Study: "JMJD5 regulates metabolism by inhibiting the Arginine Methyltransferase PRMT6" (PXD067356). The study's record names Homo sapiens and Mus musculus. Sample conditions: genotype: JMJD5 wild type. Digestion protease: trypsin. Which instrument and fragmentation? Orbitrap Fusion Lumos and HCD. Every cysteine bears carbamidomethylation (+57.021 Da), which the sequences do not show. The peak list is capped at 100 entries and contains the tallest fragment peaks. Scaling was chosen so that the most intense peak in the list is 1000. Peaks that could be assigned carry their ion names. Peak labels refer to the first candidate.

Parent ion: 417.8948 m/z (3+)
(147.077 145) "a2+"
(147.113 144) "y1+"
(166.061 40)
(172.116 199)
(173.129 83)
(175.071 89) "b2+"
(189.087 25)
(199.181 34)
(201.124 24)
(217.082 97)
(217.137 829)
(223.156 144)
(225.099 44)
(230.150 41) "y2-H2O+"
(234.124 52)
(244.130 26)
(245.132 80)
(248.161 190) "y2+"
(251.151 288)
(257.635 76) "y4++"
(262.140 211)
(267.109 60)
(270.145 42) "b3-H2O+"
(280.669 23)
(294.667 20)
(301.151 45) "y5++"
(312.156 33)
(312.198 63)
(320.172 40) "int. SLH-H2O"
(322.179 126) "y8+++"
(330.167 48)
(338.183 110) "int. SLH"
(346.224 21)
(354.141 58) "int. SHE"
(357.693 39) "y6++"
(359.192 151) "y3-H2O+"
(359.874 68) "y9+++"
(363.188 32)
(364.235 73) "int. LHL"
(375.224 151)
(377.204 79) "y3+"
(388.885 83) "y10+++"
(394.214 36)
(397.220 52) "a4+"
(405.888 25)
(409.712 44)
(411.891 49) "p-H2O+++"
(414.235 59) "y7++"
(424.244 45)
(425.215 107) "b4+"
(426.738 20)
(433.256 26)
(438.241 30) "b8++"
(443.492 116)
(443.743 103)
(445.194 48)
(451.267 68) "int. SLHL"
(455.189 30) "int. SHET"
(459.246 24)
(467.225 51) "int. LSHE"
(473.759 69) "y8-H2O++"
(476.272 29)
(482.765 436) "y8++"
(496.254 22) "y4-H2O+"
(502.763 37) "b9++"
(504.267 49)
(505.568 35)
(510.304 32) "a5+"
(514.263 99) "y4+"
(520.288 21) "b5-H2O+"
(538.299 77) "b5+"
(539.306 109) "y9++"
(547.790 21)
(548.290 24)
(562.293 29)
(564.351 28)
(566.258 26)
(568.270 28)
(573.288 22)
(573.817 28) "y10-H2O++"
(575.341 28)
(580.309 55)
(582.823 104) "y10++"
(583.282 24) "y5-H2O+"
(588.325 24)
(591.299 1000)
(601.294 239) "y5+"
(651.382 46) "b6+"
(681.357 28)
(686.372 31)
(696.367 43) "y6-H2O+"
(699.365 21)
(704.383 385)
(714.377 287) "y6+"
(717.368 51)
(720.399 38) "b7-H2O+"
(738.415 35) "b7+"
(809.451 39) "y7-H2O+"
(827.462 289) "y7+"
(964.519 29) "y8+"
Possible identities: {"SSLHLLSHETK": "99%"}
Modifications: none; Chemical formula: C54H90N16O18; Precursor error: +0.5 ppm; Matched intensity: 45%; Bonds covered: 10 of 10; Species: Homo sapiens; Neutral mass: 1250.663 Da; Order not fixed by the main ion series: none